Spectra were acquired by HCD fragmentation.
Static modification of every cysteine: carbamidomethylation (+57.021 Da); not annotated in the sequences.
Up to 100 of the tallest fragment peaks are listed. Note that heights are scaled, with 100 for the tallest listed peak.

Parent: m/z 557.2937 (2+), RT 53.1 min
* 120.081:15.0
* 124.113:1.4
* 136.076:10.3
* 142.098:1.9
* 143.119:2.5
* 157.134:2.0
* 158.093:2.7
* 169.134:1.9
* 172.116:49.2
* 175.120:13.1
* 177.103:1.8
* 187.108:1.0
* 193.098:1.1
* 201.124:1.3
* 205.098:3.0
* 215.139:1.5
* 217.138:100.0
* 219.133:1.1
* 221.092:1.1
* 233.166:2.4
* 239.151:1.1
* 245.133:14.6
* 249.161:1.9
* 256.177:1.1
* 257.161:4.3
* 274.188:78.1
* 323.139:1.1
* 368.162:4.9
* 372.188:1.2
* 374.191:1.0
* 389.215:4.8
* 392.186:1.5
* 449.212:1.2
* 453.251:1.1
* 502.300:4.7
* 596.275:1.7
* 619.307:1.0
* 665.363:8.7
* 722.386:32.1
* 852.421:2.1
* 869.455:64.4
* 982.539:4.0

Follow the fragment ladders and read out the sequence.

A neutral mass of 1112.573 Da follows from the precursor at m/z 557.2937 with charge 2+.

y ladder, read from the C-terminal end, beginning with water plus a proton (19.018):
y1 175.120: +156.102 = R
y2 274.188: +99.068 = V
y3 389.215: +115.027 = D
y4 502.300: +113.085 = L/I
y5 665.363: +163.063 = Y
y6 722.386: +57.023 = G
y7 869.455: +147.069 = F
y8 982.539: +113.084 = L/I
The gap from the last y ion to the whole peptide (MH+) is 131.04, which corresponds to M

Answer: the peptide is MIFGYLDVR, with calculated mass 1112.569 Da. The steps do not tell L from I, so the letters chosen there are not shown by the ladders.

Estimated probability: 99%
Matched peaks:
- 120.081: immonium F
- 136.076: immonium Y
- 158.093: y1-NH3
- 175.120: y1
- 177.103: internal FG-CO
- 193.098: internal GY-CO
- 205.098: internal FG
- 217.138: a2
- 221.092: internal GY
- 245.133: b2
- 256.177: y2-H2O
- 257.161: y2-NH3
- 274.188: y2
- 368.162: internal FGY
- 372.188: y3-NH3
- 374.191: b3-H2O
- 389.215: y3
- 502.300: y4
- 665.363: y5
- 722.386: y6
- 852.421: y7-NH3
- 869.455: y7
- 982.539: y8